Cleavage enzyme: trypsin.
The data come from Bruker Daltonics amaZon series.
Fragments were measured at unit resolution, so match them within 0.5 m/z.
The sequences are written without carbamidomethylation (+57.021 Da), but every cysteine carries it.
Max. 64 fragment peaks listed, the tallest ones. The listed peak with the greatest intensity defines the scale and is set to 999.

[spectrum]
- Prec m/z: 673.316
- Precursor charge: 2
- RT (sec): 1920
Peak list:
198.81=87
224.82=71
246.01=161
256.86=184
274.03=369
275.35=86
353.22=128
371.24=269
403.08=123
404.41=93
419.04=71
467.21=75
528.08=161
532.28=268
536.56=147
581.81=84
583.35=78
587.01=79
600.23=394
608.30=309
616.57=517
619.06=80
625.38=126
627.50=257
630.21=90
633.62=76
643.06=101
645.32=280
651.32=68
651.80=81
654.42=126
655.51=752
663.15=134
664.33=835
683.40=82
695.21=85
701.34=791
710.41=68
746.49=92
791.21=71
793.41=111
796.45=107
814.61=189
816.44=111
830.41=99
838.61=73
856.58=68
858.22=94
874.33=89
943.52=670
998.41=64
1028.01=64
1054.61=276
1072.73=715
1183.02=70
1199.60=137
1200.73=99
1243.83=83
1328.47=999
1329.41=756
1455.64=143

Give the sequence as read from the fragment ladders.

Precursor (2+) at m/z 673.316: neutral mass 1344.617 Da.

y ladder as read from the C-terminus, with water plus a proton (19.018) as the base:
y ion 371.24: +352.22 = an unresolved gap
y ion 600.23: +228.99 = a gap (could be D + N, or K/Q + T, in either order)
y ion 701.34: +101.11 = T
y ion 814.61: +113.27 = L/I
y ion 943.52: +128.91 = E
y ion 1072.73: +129.21 = E
Taking the last y ion from MH+ leaves 272.89 = a gap (could be C(+57.02) + L/I, or S + W, in either order)

Start at 1.007 (a proton) and follow the b series from the N-terminus:
b2 274.03: +273.02 = a gap (could be C(+57.02) + L/I, or S + W, in either order)
b3 403.08: +129.05 = E
b4 532.28: +129.20 = E
b5 645.32: +113.04 = L/I
b6 746.49: +101.17 = T
b7 874.33: +127.84 = K/Q
b ion 1199.60: +325.27 = an unresolved gap
Remainder from the last b ion to MH+ minus water: 128.01 = K/Q

Across the two ladders, b 874.33 to the complement of y 371.24: 101.06 = T
Across the two ladders, b 1199.60 to the complement of y 371.24: 224.21 = a gap (could be H + S, in either order)

From these steps alone: {273.02}EELT(K/Q)T{224.21}(K/Q). Read L as L or I.

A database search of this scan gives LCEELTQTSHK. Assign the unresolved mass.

Gap 273.02 -> LC(+57.02) (273.115)
Gap 224.21 -> SH (224.091)
Peptide mass: 1344.634 Da (calculated).

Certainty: confident, 99%
Annotation: 664.33: precursor-H2O²⁺ | 701.34: y6 | 1072.73: y9 | 943.52: y8 | 616.57: y10²⁺ | 600.23: y5 | 274.03: b2 | 645.32: b5 | 1054.61: y9-H2O | 371.24: y3 | 532.28: b4 | 814.61: y7 | 1199.60: b10 | 353.22: y3-H2O | 403.08: b3 | 796.45: y7-H2O | 1200.73: b10 isotope | 746.49: b6 | 874.33: b7 | 683.40: y6-H2O | 583.35: y5-NH3 | 856.58: b7-H2O